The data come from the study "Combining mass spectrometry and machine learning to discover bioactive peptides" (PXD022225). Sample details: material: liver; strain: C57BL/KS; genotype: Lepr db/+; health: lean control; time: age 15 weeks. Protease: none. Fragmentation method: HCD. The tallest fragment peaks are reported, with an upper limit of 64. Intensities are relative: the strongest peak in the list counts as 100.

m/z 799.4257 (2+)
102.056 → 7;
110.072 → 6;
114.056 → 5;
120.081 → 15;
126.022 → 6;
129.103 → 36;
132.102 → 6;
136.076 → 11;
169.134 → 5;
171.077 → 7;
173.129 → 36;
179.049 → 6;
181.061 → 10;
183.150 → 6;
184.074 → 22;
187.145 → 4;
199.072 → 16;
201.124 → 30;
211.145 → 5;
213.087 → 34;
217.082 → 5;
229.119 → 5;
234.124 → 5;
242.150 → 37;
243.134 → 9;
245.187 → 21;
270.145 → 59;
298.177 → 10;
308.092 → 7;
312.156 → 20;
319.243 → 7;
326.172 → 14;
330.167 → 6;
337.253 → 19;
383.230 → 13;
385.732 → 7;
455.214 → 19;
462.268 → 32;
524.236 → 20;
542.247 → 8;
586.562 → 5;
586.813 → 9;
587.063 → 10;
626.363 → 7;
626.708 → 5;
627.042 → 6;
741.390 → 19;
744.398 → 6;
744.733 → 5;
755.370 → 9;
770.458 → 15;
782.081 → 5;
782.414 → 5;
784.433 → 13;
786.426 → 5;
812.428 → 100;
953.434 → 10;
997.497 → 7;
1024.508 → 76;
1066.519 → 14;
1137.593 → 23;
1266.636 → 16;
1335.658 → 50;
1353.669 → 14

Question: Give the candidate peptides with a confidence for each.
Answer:
1. [Acetyl]-AGVLSRDAPDIESIL - 0.99

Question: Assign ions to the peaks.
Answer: 102.056 -> imm(E), 114.056 -> b(1), 132.102 -> y(1), 171.077 -> b(2), 173.129 -> internal LS-CO, 199.072 -> internal ES-H2O, 201.124 -> internal LS, 213.087 -> internal PD, 217.082 -> internal ES, 229.119 -> internal DI, 242.150 -> a(3), 243.134 -> internal IE, 245.187 -> y(2), 270.145 -> b(3), 312.156 -> internal IES-H2O, 326.172 -> internal PDI, 330.167 -> internal IES, 383.230 -> b(4), 455.214 -> internal PDIE, 542.247 -> internal PDIES, 626.363 -> b(6), 741.390 -> b(7), 784.433 -> a(8), 786.426 -> y(7), 812.428 -> b(8), 1024.508 -> b(10), 1137.593 -> b(11), 1266.636 -> b(12), 1335.658 -> b(13)-H2O, 1353.669 -> b(13)

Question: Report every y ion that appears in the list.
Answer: y1, y2 and y7.

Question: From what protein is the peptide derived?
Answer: Dihydropyrimidine dehydrogenase [NADP(+)] (Dpyd, Q8CHR6), residues 2 to 16.